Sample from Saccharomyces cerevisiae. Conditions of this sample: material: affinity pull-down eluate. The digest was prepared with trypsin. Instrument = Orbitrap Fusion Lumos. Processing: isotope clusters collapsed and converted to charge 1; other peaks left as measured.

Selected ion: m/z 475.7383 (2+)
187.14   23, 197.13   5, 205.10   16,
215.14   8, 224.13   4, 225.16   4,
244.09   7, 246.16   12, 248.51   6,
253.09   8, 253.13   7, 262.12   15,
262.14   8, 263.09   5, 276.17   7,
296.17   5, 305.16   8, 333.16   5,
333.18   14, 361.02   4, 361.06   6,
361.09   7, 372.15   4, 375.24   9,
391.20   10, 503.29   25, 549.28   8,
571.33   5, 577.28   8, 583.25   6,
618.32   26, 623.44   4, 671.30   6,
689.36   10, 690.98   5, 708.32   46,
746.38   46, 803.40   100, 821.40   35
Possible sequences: {"FGGADQVTR": "99%"}
PTMs: none | Molecular formula: C40H63N13O14 | Calculated mass: 949.4617 Da | Precursor mass error: +0.3 ppm | Share of listed intensity explained: 52% | Cleavages seen: 7 of 8 | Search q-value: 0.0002 | Protein: SWI/SNF chromatin-remodeling complex subunit SWI1 (SWI1, P09547) | Location: 450-458 | Residues whose order the peaks leave open: T8-R9
Fragment ions: 205.10 (b2), 244.09 (DQ internal), 262.12 (b3), 276.17 (y2), 305.16 (a4), 333.16 (b4), 372.15 (GADQ internal), 375.24 (y3), 503.29 (y4), 618.32 (y5), 689.36 (y6), 746.38 (y7), 803.40 (y8)